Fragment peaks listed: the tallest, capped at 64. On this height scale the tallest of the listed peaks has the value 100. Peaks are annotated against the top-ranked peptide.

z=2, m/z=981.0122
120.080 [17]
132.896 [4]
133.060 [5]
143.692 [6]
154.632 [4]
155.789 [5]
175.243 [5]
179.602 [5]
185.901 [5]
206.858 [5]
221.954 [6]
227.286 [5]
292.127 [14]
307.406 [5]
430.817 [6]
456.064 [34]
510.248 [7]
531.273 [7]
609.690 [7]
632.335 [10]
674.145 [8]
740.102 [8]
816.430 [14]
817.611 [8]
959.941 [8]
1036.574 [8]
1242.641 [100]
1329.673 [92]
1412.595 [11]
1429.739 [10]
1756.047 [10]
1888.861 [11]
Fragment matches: y11 1242.64, y12 1329.67, b3 292.13, b6 632.34, imm F 120.08
First choice: SGFLQVSPSIEGPWTTVR
Assignment confidence: tentative

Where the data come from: Organism: Arabidopsis thaliana. Soluble leaf proteins immunoprecipitated with anti-YFP µMACS beads; TCA precipitation, microwave trypsin digestion, optional Phoenix cleanup; nanoAcquity C18 90-min gradient, Q Exactive DDA top12 HCD; MaxQuant. The sample: strain: Col-0; extract: anti-YFP co-immunoprecipitate. Proteins were proteolysed with trypsin. Acquisition instrument: Q Exactive. Multiply charged fragments may be listed at their singly charged m/z, since the data were charge-deconvoluted.